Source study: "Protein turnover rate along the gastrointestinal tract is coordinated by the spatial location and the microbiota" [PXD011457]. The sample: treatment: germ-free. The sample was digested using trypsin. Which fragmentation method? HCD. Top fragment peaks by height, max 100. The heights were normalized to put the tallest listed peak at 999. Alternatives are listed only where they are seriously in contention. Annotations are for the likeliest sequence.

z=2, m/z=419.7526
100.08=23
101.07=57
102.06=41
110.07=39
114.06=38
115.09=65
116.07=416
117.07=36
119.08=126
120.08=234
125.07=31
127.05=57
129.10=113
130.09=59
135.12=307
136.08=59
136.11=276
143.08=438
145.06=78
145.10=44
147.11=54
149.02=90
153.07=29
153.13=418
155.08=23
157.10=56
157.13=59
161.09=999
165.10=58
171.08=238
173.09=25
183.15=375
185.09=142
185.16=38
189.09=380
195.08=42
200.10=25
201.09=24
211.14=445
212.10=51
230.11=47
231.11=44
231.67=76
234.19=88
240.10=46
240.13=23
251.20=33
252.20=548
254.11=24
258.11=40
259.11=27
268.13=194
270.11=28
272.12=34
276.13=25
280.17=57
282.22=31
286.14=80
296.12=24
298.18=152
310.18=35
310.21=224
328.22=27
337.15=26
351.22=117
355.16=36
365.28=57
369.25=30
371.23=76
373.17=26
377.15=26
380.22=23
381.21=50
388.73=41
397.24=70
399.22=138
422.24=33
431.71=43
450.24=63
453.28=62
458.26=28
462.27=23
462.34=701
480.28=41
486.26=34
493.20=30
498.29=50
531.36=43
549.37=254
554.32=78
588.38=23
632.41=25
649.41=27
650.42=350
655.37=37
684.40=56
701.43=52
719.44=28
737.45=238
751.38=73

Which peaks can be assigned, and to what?
y1 +K(+6) at 153.13, y2 +V at 252.20, y3 +I at 365.28, y4 +P at 462.34, y4++ at 231.67, y5 +S at 549.37, y6 +T at 650.42, y7 +S at 737.45, b2 +TS at 189.09, y1-H2O at 135.12, y1-NH3 at 136.11, y2-H2O at 234.19, y5-H2O at 531.36, y6-H2O at 632.41, y7-H2O at 719.44, b2-H2O at 171.08, b3-H2O at 272.12, a2 at 161.09, internal-SP-CO at 157.10, internal-PI-CO at 183.15, internal-SP at 185.09, internal-PI at 211.14, internal-TSP-H2O at 268.13, internal-SPI-H2O at 280.17, internal-TSP at 286.14, internal-SPI at 298.18, internal-PIV at 310.21, internal-STSP at 373.17, internal-SPIV at 397.24, internal-TSPI at 399.22

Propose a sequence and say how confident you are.
1. TSTSPIVK(+6) (firm, 99%)

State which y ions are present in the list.
y1, y2, y3, y4, y5, y6 and y7.

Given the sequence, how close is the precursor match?
Error +0.4 ppm vs. calculated m/z 419.7524.

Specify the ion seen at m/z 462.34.
Peak at m/z 462.34, assigned y4: the last 4 residues (PIVK), charge 1+.